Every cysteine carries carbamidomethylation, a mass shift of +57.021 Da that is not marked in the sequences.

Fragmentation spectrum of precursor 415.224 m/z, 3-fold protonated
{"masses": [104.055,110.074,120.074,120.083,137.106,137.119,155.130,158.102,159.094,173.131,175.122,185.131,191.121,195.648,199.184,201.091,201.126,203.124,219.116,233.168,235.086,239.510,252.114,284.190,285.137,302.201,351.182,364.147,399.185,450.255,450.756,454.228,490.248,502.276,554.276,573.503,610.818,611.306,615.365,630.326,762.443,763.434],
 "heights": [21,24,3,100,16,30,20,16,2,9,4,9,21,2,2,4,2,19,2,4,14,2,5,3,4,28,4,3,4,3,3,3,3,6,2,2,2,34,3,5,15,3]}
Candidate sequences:
- [+43.0058]-DWHFILRIT | low, 60%
Observed mass: 1242.650 Da
Identified fragments: 120.083 -> Imm-F | 110.074 -> Imm-H | 159.094 -> Imm-W

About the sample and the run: Organism(s): Homo sapiens. Clinical breast cancer samples from patients without and with lymph node involvement were profiled by quantitative proteomics to compare primary tumors, lymph node metastases and healthy breast tissue. Each sample was spiked with a super-SILAC mix of breast cancer cell lines as an internal standard. A separate validation cohort and single-shot runs were also measured, along with runs of cell lines. Method used for fragmentation: HCD.